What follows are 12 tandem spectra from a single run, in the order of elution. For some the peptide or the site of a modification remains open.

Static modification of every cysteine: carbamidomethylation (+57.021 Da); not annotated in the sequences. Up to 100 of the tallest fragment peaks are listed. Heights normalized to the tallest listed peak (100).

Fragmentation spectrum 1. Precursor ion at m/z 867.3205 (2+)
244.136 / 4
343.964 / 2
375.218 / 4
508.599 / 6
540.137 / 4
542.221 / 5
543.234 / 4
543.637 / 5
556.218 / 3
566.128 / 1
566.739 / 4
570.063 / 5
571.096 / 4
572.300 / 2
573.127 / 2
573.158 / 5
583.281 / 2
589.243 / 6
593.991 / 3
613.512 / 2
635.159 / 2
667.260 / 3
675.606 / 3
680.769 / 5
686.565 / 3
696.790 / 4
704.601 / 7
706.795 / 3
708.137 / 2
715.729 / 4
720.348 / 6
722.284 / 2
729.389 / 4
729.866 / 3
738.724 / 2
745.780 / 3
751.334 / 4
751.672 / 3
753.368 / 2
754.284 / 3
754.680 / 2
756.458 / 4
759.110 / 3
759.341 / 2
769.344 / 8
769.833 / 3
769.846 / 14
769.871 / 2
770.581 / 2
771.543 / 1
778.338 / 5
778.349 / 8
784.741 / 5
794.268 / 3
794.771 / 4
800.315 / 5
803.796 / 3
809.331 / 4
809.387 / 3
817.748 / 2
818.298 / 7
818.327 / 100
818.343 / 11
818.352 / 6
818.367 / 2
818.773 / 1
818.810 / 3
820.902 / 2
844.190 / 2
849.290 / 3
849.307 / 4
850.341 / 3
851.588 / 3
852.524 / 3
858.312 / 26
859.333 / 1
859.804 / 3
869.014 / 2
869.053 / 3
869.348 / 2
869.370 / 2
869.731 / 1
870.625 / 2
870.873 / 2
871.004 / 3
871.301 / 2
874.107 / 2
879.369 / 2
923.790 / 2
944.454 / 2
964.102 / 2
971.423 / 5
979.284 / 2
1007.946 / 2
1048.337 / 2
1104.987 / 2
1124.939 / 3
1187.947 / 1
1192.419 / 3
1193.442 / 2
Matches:
* S(+79.97)RS(+79.97)GSQGRTDS(+79.97)VEK - very low, 20%
* S(+79.97)RSGS(+79.97)QGRTDS(+79.97)VEK - very low, 15%
* SRS(+79.97)GS(+79.97)QGRTDS(+79.97)VEK - very low, 10%
Positional isomers that this scan does not fully resolve.
Fragment matches for the leading candidate: 542.221: y4, 635.159: b5, 794.268: b13++, 794.771: b13++ isotope, 818.327: parent-H3PO4++, 858.312: parent-H2O++, 971.423: y8, 1192.419: b10

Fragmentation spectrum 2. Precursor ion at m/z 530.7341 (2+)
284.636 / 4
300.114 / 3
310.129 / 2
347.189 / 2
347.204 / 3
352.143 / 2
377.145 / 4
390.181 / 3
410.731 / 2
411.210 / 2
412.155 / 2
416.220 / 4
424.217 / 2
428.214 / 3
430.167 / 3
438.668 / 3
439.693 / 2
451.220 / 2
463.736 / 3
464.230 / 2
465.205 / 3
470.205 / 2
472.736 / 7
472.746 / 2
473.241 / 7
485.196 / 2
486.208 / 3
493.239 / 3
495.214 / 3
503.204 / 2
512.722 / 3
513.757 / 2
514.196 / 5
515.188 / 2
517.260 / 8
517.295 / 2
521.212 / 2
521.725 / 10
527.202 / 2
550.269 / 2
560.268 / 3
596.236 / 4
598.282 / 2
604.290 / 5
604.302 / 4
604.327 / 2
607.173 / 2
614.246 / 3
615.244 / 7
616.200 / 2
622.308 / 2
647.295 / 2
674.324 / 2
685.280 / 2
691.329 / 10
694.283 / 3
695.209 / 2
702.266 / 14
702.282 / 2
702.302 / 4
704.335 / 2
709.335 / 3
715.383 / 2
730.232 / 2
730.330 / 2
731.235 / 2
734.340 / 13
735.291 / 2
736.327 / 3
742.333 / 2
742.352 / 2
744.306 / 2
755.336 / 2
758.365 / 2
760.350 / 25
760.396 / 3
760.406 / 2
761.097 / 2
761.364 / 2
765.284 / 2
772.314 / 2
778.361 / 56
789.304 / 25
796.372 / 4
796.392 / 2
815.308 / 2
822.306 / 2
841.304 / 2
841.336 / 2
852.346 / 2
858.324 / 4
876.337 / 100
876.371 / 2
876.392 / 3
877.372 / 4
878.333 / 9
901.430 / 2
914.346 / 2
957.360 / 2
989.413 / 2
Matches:
* ALSSSTS(+79.97)AEK - very high, 98%
Chemical formula: C39H70N11O21P | Calculated mass: 1059.4485 Da | Mass error: +4.8 ppm | Order not fixed by the main ion series: A8-E9
Fragment matches: 347.189: y3, 416.220: y4-H3PO4, 428.214: b5-H2O, 438.668: y8++, 486.208: y9-H2O++, 495.214: y9++, 514.196: y4, 517.260: y5-H3PO4, 521.725: parent-H2O++, 604.290: y6-H3PO4, 615.244: y5, 691.329: y7-H3PO4, 702.266: y6, 778.361: y8-H3PO4, 789.304: y7, 858.324: y8-H2O, 876.337: y8, 914.346: b9, 989.413: y9

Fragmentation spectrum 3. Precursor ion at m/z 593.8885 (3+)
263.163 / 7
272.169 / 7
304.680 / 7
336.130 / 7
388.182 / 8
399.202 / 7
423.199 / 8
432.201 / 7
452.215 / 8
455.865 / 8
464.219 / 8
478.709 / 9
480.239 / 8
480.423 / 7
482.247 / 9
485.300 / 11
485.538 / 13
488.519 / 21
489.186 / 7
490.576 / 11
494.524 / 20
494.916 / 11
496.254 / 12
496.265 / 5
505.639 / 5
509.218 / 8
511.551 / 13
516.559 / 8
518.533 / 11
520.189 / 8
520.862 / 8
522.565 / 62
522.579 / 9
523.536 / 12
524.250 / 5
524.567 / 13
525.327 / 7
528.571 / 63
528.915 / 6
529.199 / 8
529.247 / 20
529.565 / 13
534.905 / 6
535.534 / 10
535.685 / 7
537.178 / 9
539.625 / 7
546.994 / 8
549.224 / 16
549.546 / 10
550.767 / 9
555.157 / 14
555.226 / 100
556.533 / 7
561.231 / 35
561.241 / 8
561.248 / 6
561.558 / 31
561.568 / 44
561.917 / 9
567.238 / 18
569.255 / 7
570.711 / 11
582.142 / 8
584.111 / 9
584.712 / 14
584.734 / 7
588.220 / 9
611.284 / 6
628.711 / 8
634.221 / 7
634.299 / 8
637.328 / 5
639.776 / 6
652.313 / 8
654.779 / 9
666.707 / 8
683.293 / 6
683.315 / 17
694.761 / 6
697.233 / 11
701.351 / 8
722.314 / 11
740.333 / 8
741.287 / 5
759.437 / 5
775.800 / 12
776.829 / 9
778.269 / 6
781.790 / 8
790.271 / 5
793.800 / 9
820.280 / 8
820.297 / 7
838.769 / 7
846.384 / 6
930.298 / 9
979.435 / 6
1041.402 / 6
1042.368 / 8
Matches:
* LSGEHSES(+79.97)S(+79.97)T(+79.97)PRPR - low, 45%
* LSGEHS(+79.97)ESS(+79.97)T(+79.97)PRPR - very low, 25%
* LSGEHS(+79.97)ES(+79.97)ST(+79.97)PRPR - very low, 10%
Positional isomers that this scan does not fully resolve.
Fragment matches for the leading candidate: 263.163: y4++, 272.169: y2, 304.680: y5-H3PO4++, 388.182: y6-H3PO4++, 496.254: a5, 524.250: b5, 525.327: y4, 561.231: parent-H3PO4+++, 588.220: parent-NH3+++, 611.284: b6, 628.711: y9++, 697.233: y10++, 722.314: b7-H2O, 740.333: b7, 741.287: y12-H3PO4++, 790.271: y12++

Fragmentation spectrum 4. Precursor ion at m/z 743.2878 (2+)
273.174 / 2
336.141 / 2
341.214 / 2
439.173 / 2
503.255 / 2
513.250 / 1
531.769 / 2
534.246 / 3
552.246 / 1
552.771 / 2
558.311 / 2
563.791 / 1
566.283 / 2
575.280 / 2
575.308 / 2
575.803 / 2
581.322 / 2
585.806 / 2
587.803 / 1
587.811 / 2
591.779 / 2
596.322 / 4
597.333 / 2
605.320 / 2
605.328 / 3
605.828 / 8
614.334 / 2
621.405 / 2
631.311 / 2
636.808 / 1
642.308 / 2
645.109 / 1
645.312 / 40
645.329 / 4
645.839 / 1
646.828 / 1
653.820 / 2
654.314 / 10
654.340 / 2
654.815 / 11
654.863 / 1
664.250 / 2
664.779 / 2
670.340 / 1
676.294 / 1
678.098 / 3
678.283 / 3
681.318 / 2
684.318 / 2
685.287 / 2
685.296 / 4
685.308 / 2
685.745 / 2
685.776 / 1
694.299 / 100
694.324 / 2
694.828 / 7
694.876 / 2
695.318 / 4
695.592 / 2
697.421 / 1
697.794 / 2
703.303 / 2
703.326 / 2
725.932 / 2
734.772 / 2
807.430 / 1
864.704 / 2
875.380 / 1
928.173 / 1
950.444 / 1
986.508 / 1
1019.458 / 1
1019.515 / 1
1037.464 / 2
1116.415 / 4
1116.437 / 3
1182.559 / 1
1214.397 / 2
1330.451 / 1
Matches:
* SAS(+79.97)RERS(+79.97)LS(+79.97)PR - very low, 35%
* S(+79.97)ASRERS(+79.97)LS(+79.97)PR - very low, 35%
* S(+79.97)AS(+79.97)RERSLS(+79.97)PR - very low, 15%
Positional isomers that this scan does not fully resolve.
Fragment matches for the leading candidate: 439.173: y3, 513.250: b5-H3PO4, 531.769: y8-H3PO4++, 534.246: y4-H2O, 552.246: y4, 664.250: y9++, 694.299: parent-H3PO4++, 734.772: parent-NH3++, 1116.415: b9-H3PO4, 1214.397: b9

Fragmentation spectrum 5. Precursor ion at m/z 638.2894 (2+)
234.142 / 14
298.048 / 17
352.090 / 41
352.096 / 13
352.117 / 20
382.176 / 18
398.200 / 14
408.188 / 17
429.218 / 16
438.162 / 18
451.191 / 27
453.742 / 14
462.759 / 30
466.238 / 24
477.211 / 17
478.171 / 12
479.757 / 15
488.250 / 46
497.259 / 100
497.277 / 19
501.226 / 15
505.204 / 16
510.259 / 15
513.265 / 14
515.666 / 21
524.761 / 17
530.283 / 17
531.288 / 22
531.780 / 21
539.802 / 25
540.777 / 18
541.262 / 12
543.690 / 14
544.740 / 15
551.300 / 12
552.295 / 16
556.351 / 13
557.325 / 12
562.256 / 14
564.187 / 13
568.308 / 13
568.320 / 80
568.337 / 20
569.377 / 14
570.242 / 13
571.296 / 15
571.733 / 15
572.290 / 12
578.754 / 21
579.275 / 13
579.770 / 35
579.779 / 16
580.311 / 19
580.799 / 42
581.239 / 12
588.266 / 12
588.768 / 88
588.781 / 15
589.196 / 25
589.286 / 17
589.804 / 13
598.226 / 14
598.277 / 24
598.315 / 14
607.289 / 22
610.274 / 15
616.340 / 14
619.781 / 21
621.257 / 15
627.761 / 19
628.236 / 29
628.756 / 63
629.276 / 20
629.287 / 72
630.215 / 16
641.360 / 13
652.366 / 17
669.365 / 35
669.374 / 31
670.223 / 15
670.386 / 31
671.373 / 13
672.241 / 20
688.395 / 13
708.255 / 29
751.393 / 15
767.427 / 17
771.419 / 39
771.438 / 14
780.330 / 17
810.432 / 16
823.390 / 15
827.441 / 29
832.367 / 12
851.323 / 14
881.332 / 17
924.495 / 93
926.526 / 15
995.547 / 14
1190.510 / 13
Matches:
* PSS(+79.97)PGTTPPQAR - high, 95%
Chemical formula: C50H83N16O21P | Calculated mass: 1274.5656 Da | Mass error: -1.1 ppm | Order not fixed by the main ion series: P1-S3, G5-T6, P8-R12
Fragment matches: 352.090: b3, 408.188: b5-H3PO4, 453.742: y9-H2O++, 497.259: y10-H3PO4++, 540.777: y11-H3PO4++, 551.300: y5-NH3, 568.320: y5, 581.239: y11-NH3++, 589.196: b6-H2O, 610.274: b7-H3PO4, 629.287: parent-H2O++, 669.365: y6, 708.255: b7, 827.441: y8, 924.495: y9

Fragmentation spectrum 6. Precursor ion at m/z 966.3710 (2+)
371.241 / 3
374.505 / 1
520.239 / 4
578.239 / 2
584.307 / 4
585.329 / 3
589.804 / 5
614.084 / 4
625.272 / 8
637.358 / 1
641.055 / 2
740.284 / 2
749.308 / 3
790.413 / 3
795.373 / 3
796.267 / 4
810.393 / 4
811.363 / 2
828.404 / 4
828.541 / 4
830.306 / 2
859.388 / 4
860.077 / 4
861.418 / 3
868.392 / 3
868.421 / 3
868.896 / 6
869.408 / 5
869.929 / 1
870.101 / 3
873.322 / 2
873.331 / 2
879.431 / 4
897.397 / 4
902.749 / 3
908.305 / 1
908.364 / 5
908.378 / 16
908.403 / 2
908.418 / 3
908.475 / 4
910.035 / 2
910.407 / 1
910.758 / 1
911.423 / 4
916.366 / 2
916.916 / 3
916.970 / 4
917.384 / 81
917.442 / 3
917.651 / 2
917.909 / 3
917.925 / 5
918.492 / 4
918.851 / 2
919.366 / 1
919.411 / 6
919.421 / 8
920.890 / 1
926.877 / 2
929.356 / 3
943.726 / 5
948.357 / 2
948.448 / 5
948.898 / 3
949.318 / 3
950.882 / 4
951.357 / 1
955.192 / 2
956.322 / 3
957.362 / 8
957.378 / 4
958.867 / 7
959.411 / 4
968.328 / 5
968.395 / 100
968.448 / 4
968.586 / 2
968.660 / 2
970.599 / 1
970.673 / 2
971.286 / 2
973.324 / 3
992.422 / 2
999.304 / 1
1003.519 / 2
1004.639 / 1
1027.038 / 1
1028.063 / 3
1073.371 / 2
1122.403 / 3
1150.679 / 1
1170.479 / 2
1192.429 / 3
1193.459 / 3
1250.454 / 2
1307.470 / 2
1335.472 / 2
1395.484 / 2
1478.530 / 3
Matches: unknown

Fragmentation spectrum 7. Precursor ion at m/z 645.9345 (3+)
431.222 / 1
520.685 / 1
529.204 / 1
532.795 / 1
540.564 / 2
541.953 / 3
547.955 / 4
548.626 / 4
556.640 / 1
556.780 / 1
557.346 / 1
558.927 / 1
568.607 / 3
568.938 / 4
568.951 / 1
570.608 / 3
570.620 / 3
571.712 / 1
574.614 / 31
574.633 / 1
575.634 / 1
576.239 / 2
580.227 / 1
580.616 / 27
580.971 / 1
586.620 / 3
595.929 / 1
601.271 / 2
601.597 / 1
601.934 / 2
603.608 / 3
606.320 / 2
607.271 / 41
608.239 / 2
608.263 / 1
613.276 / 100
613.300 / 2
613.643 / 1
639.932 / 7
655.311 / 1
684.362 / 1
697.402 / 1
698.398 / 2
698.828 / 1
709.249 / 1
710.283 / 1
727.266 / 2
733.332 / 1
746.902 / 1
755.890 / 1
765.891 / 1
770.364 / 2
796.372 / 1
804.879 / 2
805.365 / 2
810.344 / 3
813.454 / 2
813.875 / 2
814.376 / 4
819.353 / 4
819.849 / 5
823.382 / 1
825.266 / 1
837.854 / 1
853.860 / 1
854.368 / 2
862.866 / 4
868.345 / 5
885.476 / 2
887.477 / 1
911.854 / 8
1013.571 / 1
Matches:
* LSSLRAS(+79.97)TSKS(+79.97)ESS(+79.97)QK - very low, 30%
* LSSLRASTS(+79.97)KS(+79.97)ESS(+79.97)QK - very low, 15%
* LSSLRAST(+79.97)SKS(+79.97)ESS(+79.97)QK - very low, 10%
* LSSLRAS(+79.97)TSKS(+79.97)ES(+79.97)SQK - very low, 10%
Positional isomers that this scan does not fully resolve.
Fragment matches for the leading candidate: 431.222: y4-H3PO4, 520.685: y8++, 529.204: y4, 557.346: b5, 608.239: y15+++, 613.276: parent-H3PO4+++, 639.932: parent-H2O+++, 655.311: b12-H3PO4++, 697.402: b7-H3PO4, 698.828: b13-H3PO4++, 727.266: y6-H3PO4, 819.353: y14-H3PO4++, 819.849: y14-H3PO4++ isotope, 862.866: y15-H3PO4++, 868.345: y14++, 885.476: b9-H3PO4, 911.854: y15++, 1013.571: b10-H3PO4

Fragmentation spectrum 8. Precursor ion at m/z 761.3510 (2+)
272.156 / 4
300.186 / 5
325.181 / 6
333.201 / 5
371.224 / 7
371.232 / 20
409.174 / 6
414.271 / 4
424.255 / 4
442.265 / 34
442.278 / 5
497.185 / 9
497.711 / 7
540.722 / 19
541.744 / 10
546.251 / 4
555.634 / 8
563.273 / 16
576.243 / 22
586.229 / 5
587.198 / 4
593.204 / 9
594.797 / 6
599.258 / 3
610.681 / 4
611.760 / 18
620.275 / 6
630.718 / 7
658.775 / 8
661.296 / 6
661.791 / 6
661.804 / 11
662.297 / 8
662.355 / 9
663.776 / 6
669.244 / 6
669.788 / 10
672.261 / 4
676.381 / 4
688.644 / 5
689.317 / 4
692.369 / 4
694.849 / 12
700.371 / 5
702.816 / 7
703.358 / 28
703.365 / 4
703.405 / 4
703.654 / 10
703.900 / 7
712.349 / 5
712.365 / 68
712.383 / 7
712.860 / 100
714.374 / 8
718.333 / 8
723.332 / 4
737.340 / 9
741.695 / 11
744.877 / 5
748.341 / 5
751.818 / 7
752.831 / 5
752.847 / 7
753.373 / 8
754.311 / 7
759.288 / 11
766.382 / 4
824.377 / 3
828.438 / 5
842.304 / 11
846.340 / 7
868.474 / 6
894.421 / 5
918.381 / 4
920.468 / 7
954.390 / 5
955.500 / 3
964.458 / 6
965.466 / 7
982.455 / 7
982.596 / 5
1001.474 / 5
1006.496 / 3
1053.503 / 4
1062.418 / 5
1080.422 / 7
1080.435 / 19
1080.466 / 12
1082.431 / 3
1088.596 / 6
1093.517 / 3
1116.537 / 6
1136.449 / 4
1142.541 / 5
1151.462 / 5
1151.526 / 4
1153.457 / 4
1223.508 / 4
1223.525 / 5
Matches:
* SLVAAPHSSSSS(+79.97)PSK - very low, 35%
* SLVAAPHSSSSSPS(+79.97)K - very low, 20%
* SLVAAPHSSSS(+79.97)SPSK - very low, 20%
* SLVAAPHSSS(+79.97)SSPSK - very low, 10%
Positional isomers that this scan does not fully resolve.
Fragment matches for the leading candidate: 300.186: b3, 371.232: b4, 414.271: a5, 424.255: b5-H2O, 442.265: b5, 540.722: y10++, 576.243: y11++, 611.760: y12++, 661.296: y13++, 672.261: y6, 676.381: b7, 712.365: parent-H3PO4++, 712.860: parent-H3PO4++ isotope, 748.341: y8-H3PO4, 752.831: parent-NH3++, 759.288: y7, 846.340: y8, 982.455: y10-H3PO4, 1006.496: b11-H2O, 1053.503: y11-H3PO4, 1062.418: y10-H2O, 1080.435: y10, 1093.517: b12-H3PO4, 1151.462: y11

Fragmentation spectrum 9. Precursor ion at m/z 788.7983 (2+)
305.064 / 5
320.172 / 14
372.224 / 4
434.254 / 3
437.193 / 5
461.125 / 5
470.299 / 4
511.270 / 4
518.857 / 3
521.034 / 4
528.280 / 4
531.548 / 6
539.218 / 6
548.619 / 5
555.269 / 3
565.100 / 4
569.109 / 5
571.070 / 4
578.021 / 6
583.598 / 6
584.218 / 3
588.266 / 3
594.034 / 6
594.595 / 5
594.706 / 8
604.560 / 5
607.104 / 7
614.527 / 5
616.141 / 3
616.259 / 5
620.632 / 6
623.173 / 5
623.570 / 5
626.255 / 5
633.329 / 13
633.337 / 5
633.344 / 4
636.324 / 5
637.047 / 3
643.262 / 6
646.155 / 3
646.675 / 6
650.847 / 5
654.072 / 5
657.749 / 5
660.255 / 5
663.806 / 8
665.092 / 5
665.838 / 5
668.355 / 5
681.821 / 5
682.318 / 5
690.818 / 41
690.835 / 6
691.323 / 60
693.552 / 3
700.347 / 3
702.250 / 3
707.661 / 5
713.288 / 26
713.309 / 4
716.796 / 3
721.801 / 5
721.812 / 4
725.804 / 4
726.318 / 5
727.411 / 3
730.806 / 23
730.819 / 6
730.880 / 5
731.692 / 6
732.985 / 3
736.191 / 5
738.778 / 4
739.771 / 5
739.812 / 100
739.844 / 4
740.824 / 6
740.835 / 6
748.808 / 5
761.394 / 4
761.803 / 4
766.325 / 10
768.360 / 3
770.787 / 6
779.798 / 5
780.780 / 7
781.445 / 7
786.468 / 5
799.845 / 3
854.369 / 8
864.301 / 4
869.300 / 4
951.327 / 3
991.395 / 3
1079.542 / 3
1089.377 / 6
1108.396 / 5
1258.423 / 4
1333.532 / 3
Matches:
* RYPS(+79.97)S(+79.97)ISSS(+79.97)PQK - very low, 30%
* RYPS(+79.97)S(+79.97)ISS(+79.97)SPQK - very low, 5%
Positional isomers that this scan does not fully resolve.
Fragment matches for the leading candidate: 320.172: b2, 372.224: y3, 528.280: y5-H3PO4, 539.218: y4, 584.218: b4, 626.255: y5, 713.288: y6, 739.812: parent-H3PO4++, 766.325: b6-H3PO4, 779.798: parent-H2O++, 864.301: b6, 951.327: b7

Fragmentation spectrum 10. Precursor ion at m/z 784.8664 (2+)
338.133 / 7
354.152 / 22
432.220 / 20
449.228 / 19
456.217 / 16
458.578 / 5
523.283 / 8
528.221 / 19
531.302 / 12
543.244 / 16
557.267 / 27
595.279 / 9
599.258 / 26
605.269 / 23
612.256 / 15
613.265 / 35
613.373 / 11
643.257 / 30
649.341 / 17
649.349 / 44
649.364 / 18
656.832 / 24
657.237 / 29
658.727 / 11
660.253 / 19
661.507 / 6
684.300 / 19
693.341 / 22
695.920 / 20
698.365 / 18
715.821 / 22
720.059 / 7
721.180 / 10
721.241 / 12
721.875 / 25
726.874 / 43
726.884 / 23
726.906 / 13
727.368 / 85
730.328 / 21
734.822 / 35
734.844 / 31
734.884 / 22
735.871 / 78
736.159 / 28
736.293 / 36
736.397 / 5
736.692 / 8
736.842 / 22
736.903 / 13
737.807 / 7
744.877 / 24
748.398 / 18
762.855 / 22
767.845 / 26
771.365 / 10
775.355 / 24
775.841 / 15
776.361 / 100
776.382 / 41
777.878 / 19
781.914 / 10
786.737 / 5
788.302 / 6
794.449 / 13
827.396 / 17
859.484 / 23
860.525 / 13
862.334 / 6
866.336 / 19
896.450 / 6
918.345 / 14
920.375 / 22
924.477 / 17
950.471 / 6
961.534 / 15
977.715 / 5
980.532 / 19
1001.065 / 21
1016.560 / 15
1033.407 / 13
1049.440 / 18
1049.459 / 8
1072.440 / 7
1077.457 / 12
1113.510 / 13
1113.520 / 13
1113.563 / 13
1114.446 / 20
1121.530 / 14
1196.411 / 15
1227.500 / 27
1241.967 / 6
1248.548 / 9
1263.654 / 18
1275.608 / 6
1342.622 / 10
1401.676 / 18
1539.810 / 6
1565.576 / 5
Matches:
* PETQSS(+79.97)PITVQSSK - low, 40%
Fragment matches: 449.228: y4, 456.217: b4, 543.244: b5, 557.267: y10++, 612.256: b6-H3PO4, 649.349: y6, 735.871: parent-H3PO4++, 776.361: parent-NH3++, 859.484: y8, 920.375: b8, 1113.520: y10, 1248.548: b11, 1342.622: y12

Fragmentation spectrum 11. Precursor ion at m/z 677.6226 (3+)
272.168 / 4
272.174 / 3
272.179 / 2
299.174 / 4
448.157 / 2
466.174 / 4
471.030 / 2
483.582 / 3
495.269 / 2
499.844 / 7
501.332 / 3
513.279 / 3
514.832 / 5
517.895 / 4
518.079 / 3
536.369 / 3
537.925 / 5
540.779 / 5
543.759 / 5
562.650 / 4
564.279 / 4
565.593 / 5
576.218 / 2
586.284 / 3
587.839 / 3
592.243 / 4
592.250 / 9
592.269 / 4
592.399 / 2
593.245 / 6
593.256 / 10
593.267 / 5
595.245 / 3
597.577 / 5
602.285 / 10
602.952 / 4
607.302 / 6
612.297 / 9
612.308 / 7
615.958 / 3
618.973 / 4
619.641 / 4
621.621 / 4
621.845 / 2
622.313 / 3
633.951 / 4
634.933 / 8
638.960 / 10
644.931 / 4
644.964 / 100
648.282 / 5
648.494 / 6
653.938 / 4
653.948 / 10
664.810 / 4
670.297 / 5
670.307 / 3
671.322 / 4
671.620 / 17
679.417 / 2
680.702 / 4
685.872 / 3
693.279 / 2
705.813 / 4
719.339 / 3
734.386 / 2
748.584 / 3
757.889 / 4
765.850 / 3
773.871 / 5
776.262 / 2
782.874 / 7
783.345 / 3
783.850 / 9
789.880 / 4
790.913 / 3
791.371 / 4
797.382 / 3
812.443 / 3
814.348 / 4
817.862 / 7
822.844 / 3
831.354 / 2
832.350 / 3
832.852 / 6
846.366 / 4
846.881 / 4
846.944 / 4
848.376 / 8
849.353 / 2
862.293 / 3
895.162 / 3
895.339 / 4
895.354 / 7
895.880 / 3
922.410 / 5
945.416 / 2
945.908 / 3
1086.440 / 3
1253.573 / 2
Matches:
* AGLGS(+79.97)PERPPKTS(+79.97)PGS(+79.97)PR - low, 60%
* AGLGS(+79.97)PERPPKT(+79.97)SPGS(+79.97)PR - very low, 15%
Positional isomers that this scan does not fully resolve.
Fragment matches for the leading candidate: 272.174: y2, 299.174: b4, 448.157: b5-H2O, 466.174: b5, 495.269: y5-H3PO4, 576.218: y5-NH3, 592.250: y10++, 593.245: y5, 634.933: y16+++, 644.964: parent-H3PO4+++, 653.948: y17+++, 670.297: y11++, 671.620: parent-H2O+++, 719.339: b14-H3PO4++, 783.345: y13++, 817.862: y14-H3PO4++, 831.354: b8-NH3, 846.366: y15-H3PO4++, 848.376: b8, 895.354: y15++, 945.416: b9, 1086.440: y9

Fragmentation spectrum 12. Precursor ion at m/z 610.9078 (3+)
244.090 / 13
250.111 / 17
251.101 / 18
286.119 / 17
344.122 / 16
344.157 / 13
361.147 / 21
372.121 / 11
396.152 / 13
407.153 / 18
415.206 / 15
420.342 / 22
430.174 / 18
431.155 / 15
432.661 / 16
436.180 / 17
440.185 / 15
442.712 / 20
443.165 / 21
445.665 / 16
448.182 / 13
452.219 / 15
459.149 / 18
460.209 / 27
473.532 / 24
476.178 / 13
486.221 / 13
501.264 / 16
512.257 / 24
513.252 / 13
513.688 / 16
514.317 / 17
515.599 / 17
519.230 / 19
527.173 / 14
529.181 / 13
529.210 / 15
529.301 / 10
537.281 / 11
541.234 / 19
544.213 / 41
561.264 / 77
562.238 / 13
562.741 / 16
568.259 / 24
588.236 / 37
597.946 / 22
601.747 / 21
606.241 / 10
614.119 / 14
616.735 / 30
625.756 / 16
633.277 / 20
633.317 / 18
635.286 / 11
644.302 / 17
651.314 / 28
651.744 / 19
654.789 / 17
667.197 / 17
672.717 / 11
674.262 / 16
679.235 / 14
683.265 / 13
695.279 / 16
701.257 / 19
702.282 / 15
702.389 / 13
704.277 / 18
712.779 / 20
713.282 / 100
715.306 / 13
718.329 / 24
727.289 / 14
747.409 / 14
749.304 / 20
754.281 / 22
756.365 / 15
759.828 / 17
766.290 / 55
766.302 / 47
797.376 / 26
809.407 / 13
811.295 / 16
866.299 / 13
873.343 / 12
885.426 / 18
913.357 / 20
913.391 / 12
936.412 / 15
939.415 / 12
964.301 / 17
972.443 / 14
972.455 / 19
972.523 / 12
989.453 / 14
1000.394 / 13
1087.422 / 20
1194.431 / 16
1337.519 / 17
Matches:
* ENYSSYSSFSS(+79.97)PHMK - high, 90%
* ENYSSYSSFS(+79.97)SPHMK - very low, 10%
Positional isomers that this scan does not fully resolve.
Chemical formula: C76H108N19O30PS | Calculated mass: 1829.6968 Da | Mass error: +2.6 ppm | Order not fixed by the main ion series: E1-N2, S10-S11, H13-K15
Fragment matches for the leading candidate: 244.090: b2, 407.153: b3, 415.206: y3, 448.182: y7-H2O++, 476.178: b4-H2O, 512.257: y4, 544.213: y9++, 616.735: y10-H2O++, 625.756: y10++, 704.277: y12-NH3++, 712.779: y12++, 766.290: y6, 913.357: y7, 989.453: y9-H3PO4, 1000.394: y8, 1087.422: y9, 1337.519: y11

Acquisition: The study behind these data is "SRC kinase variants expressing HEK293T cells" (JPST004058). Sample origin: Homo sapiens. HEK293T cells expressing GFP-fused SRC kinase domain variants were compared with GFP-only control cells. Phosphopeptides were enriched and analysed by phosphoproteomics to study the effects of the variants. Lysate digested with EasyPep Mini kit; phosphopeptides enriched with High-Select TiO2 kit; LC-MS/MS. Experimental condition: strain: HEK293T; material: cell lysate; extract: TiO2 phosphopeptide enrichment; genotype: GFP only (control). The proteins were cleaved with trypsin.